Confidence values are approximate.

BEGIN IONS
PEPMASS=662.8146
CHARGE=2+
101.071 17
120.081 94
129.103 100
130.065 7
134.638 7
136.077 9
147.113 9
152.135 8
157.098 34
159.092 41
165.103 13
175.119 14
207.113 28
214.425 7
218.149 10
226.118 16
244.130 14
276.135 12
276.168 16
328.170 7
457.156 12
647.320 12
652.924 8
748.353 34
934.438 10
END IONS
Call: GVSFWTQNETR - near certain, 99%
Formula: C58H85N17O19
Calculated monoisotopic mass: 1323.6208 Da
Error: -4.6 ppm
Share of listed intensity explained: 75%
Bond coverage: 7 of 10
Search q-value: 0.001
Protein's organism: Sordaria macrospora
Marked peaks:
- imm. Q, 101.071
- imm. F, 120.081
- a2+, 129.103
- b2+, 157.098
- imm. W, 159.092
- y1+, 175.119
- b3-H2O+, 226.118
- b3+, 244.130
- y2+, 276.168
- y5+, 647.320
- y6+, 748.353
- y7+, 934.438

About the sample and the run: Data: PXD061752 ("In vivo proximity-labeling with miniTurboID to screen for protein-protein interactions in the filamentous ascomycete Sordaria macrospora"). Organism(s): Sordaria macrospora. Proximity labeling (BioID) with a smaller miniTurboID biotin ligase was tested in the filamentous fungus Sordaria macrospora, using the STRIPAK interactor SCI1 as bait. Strains expressing SCI1-TurboID, SCI1-miniTurboID (complementing a sci1 deletion) or free TurboID (control) were grown in three biological replicates, and biotinylated proteins were enriched and identified by label-free LC-MS. Recorded for this sample: material: mycelium, biotin affinity-enriched proteins; medium: Biomalt maize medium. The digesting enzyme was trypsin. What were the spectra measured on? Q Exactive HF. The peak lists were processed by MaxQuant, which moves fragments of known charge to their 1+ m/z.